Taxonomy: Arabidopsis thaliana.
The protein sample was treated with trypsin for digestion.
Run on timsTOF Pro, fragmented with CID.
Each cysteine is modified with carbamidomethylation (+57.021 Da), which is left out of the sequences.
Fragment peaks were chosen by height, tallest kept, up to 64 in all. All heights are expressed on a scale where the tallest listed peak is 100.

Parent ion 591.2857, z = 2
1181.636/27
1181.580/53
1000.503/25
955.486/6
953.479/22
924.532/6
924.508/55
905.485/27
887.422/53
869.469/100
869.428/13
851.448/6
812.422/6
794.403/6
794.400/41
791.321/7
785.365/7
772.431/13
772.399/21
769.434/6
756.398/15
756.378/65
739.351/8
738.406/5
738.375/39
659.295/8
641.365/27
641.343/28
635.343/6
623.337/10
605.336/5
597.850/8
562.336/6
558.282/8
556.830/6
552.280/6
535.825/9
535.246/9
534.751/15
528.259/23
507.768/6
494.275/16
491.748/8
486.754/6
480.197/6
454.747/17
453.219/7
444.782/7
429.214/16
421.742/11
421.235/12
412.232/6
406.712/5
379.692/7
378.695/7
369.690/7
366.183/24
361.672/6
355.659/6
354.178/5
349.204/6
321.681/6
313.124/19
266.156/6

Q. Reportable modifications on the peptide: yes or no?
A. Modifications to report: none.

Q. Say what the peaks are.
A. y2 +MY at 313.124 | y7 at 953.479 | y8^2+ +D at 534.751 | b3 +IDH at 366.183 | b4 +K at 494.275 | b5 +F at 641.343 | b6 +D at 756.378 | b6^2+ at 378.695 | b7 +L at 869.469 | b8 +M at 1000.503 | b5-H2O at 623.337 | b6-H2O at 738.375 | b6-NH3 at 739.351 | b6-H2O^2+ at 369.690 | b7-H2O at 851.448 | b8-H2O^2+ at 491.748 | precursor at 1181.580 | int DHKF at 528.259

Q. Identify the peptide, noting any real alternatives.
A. IDHKFDLMY
Confidence in the match: 99%